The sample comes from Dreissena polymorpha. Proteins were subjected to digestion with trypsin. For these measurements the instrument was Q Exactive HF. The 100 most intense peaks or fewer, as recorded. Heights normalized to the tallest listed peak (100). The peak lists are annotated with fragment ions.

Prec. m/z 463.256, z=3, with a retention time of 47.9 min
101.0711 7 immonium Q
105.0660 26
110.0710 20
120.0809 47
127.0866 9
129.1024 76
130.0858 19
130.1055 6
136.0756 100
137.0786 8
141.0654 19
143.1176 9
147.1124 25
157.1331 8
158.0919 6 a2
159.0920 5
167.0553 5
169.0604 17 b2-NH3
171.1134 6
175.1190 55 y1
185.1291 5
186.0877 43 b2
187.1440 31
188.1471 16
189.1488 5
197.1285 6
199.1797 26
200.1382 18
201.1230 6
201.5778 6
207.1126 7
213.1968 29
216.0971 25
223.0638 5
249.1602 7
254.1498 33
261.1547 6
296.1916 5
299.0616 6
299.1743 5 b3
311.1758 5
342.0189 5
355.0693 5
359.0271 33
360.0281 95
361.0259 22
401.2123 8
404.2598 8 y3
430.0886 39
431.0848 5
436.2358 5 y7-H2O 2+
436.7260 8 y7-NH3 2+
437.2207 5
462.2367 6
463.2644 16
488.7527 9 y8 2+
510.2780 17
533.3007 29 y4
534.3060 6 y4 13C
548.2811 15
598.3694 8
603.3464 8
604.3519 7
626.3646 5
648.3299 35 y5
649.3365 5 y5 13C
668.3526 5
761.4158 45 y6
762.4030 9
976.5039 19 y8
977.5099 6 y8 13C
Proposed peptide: ANLLSQLDETKR [0.99]
Elemental formula: C58H102N18O21; Backbone bonds with an ion: 8 of 11; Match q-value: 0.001; Organism: Dreissena polymorpha; Neutral mass: 1386.746 Da; Order not fixed by the main ion series: A1-N2, S5-Q6, T10-K11